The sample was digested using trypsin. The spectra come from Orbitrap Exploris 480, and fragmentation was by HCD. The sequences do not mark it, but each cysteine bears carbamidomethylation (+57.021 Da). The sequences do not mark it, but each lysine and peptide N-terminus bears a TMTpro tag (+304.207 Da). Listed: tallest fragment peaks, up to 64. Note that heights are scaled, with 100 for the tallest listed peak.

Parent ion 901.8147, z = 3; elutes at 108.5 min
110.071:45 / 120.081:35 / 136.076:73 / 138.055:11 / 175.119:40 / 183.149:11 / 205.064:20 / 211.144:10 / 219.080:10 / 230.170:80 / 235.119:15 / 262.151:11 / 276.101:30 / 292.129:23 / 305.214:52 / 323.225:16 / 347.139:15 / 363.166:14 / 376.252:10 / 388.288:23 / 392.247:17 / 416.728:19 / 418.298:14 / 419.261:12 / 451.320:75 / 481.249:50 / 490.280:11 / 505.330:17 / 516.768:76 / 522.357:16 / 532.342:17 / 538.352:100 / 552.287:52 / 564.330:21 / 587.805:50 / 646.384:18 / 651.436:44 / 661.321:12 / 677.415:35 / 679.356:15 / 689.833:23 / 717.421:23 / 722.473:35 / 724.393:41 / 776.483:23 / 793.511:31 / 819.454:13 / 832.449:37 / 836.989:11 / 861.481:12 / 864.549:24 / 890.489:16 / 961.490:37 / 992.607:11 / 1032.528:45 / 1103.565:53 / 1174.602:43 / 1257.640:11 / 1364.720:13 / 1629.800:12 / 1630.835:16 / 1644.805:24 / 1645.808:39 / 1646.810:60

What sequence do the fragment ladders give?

The 3+ precursor at m/z 901.8147 corresponds to a neutral mass of 2702.422 Da.

We read the y series from the C-terminus, starting from water plus a proton (19.018):
y1 451.320: +432.302 = K(+304.21)
y2 538.352: +87.032 = S
y3 651.436: +113.084 = L/I
y4 722.473: +71.037 = A
y5 793.511: +71.038 = A
y6 864.549: +71.038 = A
y7 992.607: +128.058 = Q
Beyond the last y ion, up to the whole peptide (MH+): 1710.82 = an unassigned stretch

We read the b series from the N-terminus, starting from a proton (1.007):
b1 419.261: +418.254 = N with the terminal +304.21
b2 532.342: +113.081 = L/I
b3 646.384: +114.042 = N
b4 717.421: +71.037 = A
b5 832.449: +115.028 = D
b6 961.490: +129.041 = E
b7 1032.528: +71.038 = A
b8 1103.565: +71.037 = A
b9 1174.602: +71.037 = A

Between the cleavages of b 1174.602 and y 992.607, by the precursor mass: 537.23 = an unassigned stretch

Combined: NLNADEAAA<gap 537.23>QAAALSK. These steps give only the mass of each gap. I and L are not distinguished.

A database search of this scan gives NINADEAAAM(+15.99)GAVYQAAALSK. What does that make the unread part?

M(+15.99)GAVY weighs 537.226, for the gap of 537.23.
The peptide's calculated mass is 2702.419 Da.

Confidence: high, 99%
Fragment annotation: 136.076 is Y immonium | 276.101 is internal AM(+15.99)G | 305.214 is intact tag | 347.139 is internal AAM(+15.99)G | 363.166 is internal YQA | 419.261 is b1 | 451.320 is y1 | 532.342 is b2 | 538.352 is y2 | 646.384 is b3 | 651.436 is y3 | 717.421 is b4 | 722.473 is y4 | 776.483 is y5-NH3 | 793.511 is y5 | 832.449 is b5 | 864.549 is y6 | 961.490 is b6 | 992.607 is y7 | 1032.528 is b7 | 1103.565 is b8 | 1174.602 is b9 | 1257.640 is b10-CH4SO